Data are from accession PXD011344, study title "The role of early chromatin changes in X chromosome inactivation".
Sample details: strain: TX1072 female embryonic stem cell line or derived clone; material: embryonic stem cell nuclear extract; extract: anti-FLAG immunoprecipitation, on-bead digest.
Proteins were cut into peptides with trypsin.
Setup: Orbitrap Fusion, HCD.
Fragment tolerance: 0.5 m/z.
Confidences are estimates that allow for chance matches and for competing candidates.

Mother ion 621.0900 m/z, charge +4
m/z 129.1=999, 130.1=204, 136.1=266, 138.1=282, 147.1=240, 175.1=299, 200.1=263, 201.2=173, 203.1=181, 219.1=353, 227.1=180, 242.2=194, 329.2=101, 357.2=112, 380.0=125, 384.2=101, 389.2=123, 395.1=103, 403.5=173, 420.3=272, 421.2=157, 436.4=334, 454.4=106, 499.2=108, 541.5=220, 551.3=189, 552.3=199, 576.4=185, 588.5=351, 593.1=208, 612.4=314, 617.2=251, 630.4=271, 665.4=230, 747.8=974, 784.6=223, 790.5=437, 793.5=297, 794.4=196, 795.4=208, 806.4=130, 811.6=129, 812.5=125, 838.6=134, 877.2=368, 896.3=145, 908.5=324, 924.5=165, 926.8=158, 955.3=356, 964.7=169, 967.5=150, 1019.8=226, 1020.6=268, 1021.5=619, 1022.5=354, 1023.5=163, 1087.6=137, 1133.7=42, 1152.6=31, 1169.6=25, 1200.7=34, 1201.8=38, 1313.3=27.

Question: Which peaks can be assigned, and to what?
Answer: y1-H2O (129.1), y1 (147.1), b2 (242.2), y6++ (380.0), y3 (389.2), y7++ (436.4), b8++ (454.4), y4-H2O or b13+++ (499.2), y5 (630.4), y11++ (665.4), y19+++ (747.8), y20+++ (790.5), b7 (806.4), y14++ (838.6), y15++ (896.3), b16++ (926.8), y16++ (964.7), b9 (1021.5), b9 iso1 (1022.5), y9 (1087.6), b10 (1152.6), y10 (1200.7)

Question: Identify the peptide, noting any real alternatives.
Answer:
#1 LKAQLHDTNMELTDLKLQLEK (99%)

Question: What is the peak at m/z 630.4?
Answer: The ion at m/z 630.4 is y5, corresponding to the last 5 residues (LQLEK), charge 1+.